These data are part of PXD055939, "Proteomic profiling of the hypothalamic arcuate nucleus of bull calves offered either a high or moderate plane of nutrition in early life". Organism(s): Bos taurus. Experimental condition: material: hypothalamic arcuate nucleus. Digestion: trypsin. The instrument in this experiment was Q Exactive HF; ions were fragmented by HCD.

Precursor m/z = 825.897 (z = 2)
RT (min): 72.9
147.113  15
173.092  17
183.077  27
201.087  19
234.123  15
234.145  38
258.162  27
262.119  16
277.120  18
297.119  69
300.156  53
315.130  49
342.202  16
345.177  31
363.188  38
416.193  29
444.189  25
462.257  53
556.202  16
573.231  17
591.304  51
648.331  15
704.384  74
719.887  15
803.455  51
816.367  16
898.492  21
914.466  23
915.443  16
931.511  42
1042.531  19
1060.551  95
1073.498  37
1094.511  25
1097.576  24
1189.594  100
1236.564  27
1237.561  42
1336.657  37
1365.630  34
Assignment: EANFEEQVLEVESK (almost certain)
Modifications: none
Elemental formula: C71H111N17O28
Protein: Ankyrin 2 (ANK2, A0AAA9T728)
Location: 3030-3043
Protein's organism: Bos taurus
Observed mass: 1649.779 Da
Residues whose order the peaks leave open: E1-A2
Assigned peaks: {"y1": 147.113, "a2": 173.092, "b2-18": 183.077, "b2": 201.087, "internal-NF-28": 234.123, "y2": 234.145, "internal-NF": 262.119, "internal-FE": 277.120, "b3-18": 297.119, "b3": 315.130, "internal-VLE": 342.202, "y3-18": 345.177, "y3": 363.188, "b4-18": 444.189, "y4": 462.257, "b5-18": 573.231, "y5": 591.304, "y6": 704.384, "y7": 803.455, "y8": 931.511, "y9": 1060.551, "y10": 1189.594, "y11": 1336.657}